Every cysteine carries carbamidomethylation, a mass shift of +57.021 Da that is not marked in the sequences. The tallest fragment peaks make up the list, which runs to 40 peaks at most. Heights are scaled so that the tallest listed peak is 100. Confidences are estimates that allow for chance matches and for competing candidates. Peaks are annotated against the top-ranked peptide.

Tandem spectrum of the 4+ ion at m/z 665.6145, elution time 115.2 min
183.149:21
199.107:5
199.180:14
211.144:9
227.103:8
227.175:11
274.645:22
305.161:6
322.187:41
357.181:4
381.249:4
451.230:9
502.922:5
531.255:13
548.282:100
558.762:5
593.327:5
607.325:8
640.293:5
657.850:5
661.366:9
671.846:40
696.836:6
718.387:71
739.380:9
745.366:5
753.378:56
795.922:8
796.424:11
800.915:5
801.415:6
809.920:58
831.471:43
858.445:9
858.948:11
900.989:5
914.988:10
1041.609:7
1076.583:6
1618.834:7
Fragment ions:
* 322.19 = y2 +FR
* 451.23 = y3 +E
* 548.28 = y4 +P
* 274.65 = y4^2
* 661.37 = y5 +L
* 718.39 = y6 +G
* 831.47 = y7 +L
* 1041.61 = y9 +PI
* 227.18 = b2 +II
* 1076.58 = b9
* 607.33 = b10^2 +H
* 671.85 = b11^2 +E
* 753.38 = b12^2 +Y
* 1618.83 = b13 +L
* 809.92 = b13^2
* 858.45 = b14^2 +P
* 914.99 = b15^2 +I
* 305.16 = y2-NH3
* 531.26 = y4-NH3
* 800.92 = b13-H2O^2
* 199.18 = a2
* 183.15 = int LP-CO
* 199.11 = int PE-CO
* 211.14 = int LP
* 227.10 = int PE
* 381.25 = int PILG
* 801.42 = b13-H2O^2 isotope
* 858.95 = b14^2 isotope
Best match: IIVHDDRLNHEYLPILGLPEFR
Conf.: very strong, 99%
Alternatives: none
Mods: none | Calculated monoisotopic mass: 2658.4282 Da | Precursor mass error: +0.3 ppm | Explained intensity: 89% | Bond coverage: 13 of 21 | Protein's organism: Dicentrarchus labrax | Observed mass: 2658.429 Da | Order taken from the database: V3-N9, F21-R22

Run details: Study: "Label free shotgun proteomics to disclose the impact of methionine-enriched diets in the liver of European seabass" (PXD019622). Derived from Dicentrarchus labrax. The sample: material: liver; time: 85 days of feeding. The protease here was trypsin. What were the spectra measured on? Q Exactive.